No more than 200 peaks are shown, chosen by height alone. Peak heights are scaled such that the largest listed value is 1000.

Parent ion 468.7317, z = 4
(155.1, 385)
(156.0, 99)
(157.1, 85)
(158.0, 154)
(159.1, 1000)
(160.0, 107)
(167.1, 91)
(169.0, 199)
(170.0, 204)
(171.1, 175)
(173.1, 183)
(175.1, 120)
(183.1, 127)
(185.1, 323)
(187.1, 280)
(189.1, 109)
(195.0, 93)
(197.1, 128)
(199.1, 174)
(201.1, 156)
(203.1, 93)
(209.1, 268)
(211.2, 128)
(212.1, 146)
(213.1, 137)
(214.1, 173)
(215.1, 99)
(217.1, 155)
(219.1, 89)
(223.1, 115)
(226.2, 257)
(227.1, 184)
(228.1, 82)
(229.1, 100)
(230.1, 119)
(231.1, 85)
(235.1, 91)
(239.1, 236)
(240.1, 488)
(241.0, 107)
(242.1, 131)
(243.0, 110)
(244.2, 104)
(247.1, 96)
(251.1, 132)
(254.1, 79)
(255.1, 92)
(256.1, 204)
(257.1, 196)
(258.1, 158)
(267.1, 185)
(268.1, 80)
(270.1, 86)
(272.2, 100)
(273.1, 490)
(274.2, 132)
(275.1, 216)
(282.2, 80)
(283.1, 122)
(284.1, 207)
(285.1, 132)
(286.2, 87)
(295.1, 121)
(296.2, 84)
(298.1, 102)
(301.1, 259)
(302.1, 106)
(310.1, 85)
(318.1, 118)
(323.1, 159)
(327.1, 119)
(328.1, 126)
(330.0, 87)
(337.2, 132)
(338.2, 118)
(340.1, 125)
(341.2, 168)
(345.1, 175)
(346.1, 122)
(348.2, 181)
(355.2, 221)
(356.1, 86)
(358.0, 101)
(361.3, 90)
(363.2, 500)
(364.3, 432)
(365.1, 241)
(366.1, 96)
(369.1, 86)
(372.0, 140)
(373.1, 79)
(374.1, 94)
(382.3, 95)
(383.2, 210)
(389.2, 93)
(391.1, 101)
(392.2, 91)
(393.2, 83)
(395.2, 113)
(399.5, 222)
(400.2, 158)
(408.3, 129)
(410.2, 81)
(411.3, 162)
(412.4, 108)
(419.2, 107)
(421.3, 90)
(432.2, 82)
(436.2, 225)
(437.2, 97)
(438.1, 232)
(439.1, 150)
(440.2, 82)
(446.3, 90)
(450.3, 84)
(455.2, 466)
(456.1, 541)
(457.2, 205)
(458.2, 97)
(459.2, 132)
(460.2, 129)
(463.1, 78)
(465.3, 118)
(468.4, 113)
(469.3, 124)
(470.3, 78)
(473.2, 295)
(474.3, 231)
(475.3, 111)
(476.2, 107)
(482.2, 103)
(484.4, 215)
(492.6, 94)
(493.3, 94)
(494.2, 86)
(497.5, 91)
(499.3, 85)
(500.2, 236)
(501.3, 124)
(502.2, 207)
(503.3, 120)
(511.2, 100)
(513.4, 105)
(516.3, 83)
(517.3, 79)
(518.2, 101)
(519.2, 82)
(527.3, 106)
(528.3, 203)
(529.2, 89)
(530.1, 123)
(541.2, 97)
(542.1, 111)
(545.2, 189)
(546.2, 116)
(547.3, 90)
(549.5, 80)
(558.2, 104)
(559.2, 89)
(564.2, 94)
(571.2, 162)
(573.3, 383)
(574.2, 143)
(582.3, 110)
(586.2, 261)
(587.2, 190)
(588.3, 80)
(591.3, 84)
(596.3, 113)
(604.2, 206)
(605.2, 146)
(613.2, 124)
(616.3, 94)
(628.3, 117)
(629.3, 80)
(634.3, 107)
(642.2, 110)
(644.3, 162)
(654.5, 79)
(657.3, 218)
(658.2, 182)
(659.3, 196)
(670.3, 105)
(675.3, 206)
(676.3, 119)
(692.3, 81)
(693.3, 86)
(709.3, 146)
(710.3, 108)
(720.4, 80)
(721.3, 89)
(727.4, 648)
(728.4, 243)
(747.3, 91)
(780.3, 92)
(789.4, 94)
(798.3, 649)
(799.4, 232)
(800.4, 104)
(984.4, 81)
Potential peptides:
- QQTDMAVNWAGGLHHAK[+8.0142] [high, 99%]
Modified residues: a heavy SILAC label on K17
Molecular formula: C74[13C]6H122N24[15N]2O24S
Mass error: -0.6 ppm
Residues the ladder does not order: Q1-D4, V7-W9, G12-L13
Peak annotations:
155.1	y1
159.1	immonium W
226.2	y2
229.1	a2
240.1	b2-NH3
363.2	y3
455.2	b4-H2O
456.1	b4-NH3
457.2	b4-NH3 M+1
473.2	b4
500.2	y4
573.3	b10(2+)
604.2	b5
670.3	y6
675.3	b6
676.3	b6 M+1
727.4	y7
728.4	y7 M+1
798.3	y8
799.4	y8 M+1

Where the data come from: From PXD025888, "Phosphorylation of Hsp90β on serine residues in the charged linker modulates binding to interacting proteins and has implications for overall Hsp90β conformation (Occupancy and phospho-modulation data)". The biological source of the sample is Homo sapiens. The peptides were measured on Orbitrap Fusion. Fragment m/z values are accurate only to about 0.5.